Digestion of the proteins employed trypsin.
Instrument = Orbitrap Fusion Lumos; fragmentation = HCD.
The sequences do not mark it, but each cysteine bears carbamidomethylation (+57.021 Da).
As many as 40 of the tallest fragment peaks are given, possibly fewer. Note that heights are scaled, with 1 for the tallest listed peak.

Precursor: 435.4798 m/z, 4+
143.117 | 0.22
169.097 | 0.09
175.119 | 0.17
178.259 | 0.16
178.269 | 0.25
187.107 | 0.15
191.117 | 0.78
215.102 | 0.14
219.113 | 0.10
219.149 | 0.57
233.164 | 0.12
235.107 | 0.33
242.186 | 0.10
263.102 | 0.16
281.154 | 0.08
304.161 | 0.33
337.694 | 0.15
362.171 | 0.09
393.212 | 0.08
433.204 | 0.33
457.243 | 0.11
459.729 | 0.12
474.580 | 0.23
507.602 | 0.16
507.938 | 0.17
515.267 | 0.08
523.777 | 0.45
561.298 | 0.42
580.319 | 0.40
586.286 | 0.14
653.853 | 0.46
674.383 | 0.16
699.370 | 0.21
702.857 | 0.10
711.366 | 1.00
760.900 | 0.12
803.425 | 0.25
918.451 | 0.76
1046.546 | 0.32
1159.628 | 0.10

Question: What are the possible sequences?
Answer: AFVDFLKDEIKEER 0.99

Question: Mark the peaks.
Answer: 175.119 y1, 187.107 int(VD-28), 191.117 a2, 215.102 int(VD), 219.113 b2, 235.107 int(DF-28), 242.186 int(LK), 263.102 int(DF), 281.154 y4^2+, 304.161 y2, 337.694 y5^2+, 362.171 int(FVD), 393.212 y6-18^2+, 433.204 b4, 459.729 y7^2+, 474.580 y11^3+, 507.602 y12^3+, 507.938 y12^3+ 13C, 515.267 y8-17^2+, 523.777 y8^2+, 561.298 y4, 580.319 y9^2+, 653.853 b11^2+, 674.383 y5, 702.857 y11-17^2+, 711.366 y11^2+, 760.900 y12^2+, 803.425 y6, 918.451 y7, 1046.546 y8, 1159.628 y9

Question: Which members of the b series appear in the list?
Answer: b2, b4 and b11.

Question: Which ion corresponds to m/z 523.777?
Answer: Ion: y8^2+. m/z: 523.777. Corresponds to the last 8 residues (KDEIKEER), charge 2+.

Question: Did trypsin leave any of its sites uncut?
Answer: 2, located after K7 and K11.

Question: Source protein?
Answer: Complement component 1 Q subcomponent-binding protein, mitochondrial (C1QBP, A0A2I3MR67, Papio anubis), residues 81 to 94.